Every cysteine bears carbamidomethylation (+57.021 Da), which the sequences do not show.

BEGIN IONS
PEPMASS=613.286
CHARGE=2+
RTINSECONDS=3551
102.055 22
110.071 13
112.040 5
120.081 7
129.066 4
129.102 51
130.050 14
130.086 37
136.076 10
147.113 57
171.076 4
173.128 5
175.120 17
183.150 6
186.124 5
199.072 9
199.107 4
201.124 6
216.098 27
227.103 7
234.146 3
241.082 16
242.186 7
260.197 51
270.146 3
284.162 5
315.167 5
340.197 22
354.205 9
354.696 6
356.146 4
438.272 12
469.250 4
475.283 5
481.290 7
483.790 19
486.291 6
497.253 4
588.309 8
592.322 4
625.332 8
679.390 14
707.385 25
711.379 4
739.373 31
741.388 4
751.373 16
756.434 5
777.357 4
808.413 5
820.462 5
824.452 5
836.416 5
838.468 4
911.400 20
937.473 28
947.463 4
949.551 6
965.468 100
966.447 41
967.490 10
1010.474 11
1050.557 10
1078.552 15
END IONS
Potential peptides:
  TNVCYNALDR - 90%
Formula: C50H80N16O18S
Backbone bonds with an ion: 5 of 9
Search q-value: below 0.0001
Order not shown by the fragments: T1-N2, N6-D9
Fragment ions: 216.098 is b2+, 911.400 is y7+, 175.120 is y1+, 751.373 is y6+, 1010.474 is y8+, 136.076 is immonium Y, 199.072 is b2-NH3+, 588.309 is y5+, 315.167 is b3+

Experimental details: Organism of origin: Dreissena rostriformis bugensis. Sample conditions: material: digestive gland. Proteolysis was carried out with trypsin. Analysis was carried out on Q Exactive HF-X.